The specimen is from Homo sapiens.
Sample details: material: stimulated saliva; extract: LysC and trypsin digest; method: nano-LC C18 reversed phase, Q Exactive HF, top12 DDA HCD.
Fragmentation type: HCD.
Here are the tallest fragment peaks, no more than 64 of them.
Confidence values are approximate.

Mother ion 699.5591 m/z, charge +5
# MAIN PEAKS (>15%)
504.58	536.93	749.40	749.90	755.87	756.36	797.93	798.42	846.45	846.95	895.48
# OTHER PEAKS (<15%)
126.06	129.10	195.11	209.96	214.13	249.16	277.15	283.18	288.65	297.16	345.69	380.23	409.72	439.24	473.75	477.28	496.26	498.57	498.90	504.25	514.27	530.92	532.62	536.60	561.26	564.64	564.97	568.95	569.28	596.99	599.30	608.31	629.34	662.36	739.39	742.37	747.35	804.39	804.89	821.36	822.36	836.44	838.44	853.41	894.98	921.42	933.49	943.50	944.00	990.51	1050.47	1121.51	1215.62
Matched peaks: 514.27 [y5]; 739.39 [y7 +PQ]; 836.44 [y8 +P]; 933.49 [y9 +P]; 990.51 [y10 +G]; 1215.62 [y12 +PQ]; 608.31 [y12²⁺]; 749.40 [y15²⁺ +PGK]; 797.93 [y16²⁺ +P]; 846.45 [y17²⁺ +P]; 564.64 [y17³⁺]; 894.98 [y18²⁺ +P]; 596.99 [y18³⁺]; 943.50 [y19²⁺ +P]; 629.34 [y19³⁺]; 214.13 [b2 +GR]; 439.24 [b4 +PQ]; 496.26 [b5 +G]; 297.16 [b6²⁺ +P]; 345.69 [b7²⁺ +P]; 409.72 [b8²⁺ +Q]; 473.75 [b9²⁺ +Q]; 599.30 [b12²⁺ +GGH]; 756.36 [b15²⁺ +Q[+0.9840]QG]; 504.58 [b15³⁺]; 804.89 [b16²⁺ +P]; 536.93 [b16³⁺]; 853.41 [b17²⁺ +P]; 569.28 [b17³⁺]; 288.65 [b6-NH3²⁺]; 747.35 [b15-H2O²⁺]; 195.11 [int. PP]; 283.18 [int. PGK]; 380.23 [int. PPGK]; 477.28 [int. PPPGK]; 749.90 [y15²⁺ M+1]; 798.42 [y16²⁺ M+1]; 846.95 [y17²⁺ M+1]; 895.48 [y18²⁺ M+1]; 944.00 [y19²⁺ M+1]
Leading candidate: GRPQGPPQQGGHQ[+0.9840]QGPPPPPPGKPQGPPPQGGRPQ
How sure: 55%
Lower-ranked matches: GRPQGPPQQGGHQQ[+0.9840]GPPPPPPGKPQGPPPQGGRPQ, probability 40%
From protein: Salivary acidic proline-rich phosphoprotein 1/2 (PRH1, P02810)
Species: Homo sapiens
Precursor neutral mass: 3492.759 Da